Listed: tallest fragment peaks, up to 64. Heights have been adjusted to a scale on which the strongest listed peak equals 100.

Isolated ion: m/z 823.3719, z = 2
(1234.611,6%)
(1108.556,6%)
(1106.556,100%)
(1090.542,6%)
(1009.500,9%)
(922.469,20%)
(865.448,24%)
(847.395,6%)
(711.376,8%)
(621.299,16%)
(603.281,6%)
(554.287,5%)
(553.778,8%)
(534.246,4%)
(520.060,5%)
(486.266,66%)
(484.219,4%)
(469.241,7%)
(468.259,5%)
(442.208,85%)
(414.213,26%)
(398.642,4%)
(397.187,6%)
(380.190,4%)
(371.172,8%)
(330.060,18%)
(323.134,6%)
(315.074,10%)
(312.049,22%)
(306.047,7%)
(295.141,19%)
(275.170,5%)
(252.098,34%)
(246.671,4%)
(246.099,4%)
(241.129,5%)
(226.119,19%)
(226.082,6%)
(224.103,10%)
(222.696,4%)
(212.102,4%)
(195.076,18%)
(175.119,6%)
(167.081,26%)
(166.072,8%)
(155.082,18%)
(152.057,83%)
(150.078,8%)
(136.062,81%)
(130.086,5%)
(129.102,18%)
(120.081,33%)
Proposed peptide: FS(+79.97)PGAPSGPGPQPNQK, probability 99%
PTMs: phosphorylation on S2; Chemical formula: C69H105N20O25P; Precursor mass error: -0.3 ppm; Matched intensity: 50%; Bond coverage: 9 of 15; Species: Mus musculus; Measured neutral mass: 1644.729 Da; Residues whose order the peaks leave open: F1-S2, G4-A5, P9-G10, P11-Q12, P13-N14, Q15-K16
Annotated peaks: 120.081: F immonium, 129.102: y1-H2O, 130.086: y1-NH3, 155.082: int PG, 212.102: int PN, 226.119: int PQ, 275.170: y2, 315.074: b2, 371.172: b4-H3PO4, 380.190: int PGPQ, 442.208: b5-H3PO4, 469.241: y4-NH3, 486.266: y4, 553.778: y11(2+), 711.376: y6, 865.448: y8, 922.469: y9, 1009.500: y10, 1106.556: y11, 1234.611: y13

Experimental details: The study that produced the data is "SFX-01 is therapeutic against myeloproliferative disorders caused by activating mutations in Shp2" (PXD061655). Sample organism: Mus musculus. Sample details: material: CD11b+ myeloid bone marrow cells; genotype: Ptpn11 D61G heterozygous; time: 2 h; medium: serum-free medium; extract: TiO2-enriched phosphopeptides. Peptides were generated by digestion with trypsin. Source instrument: Q Exactive.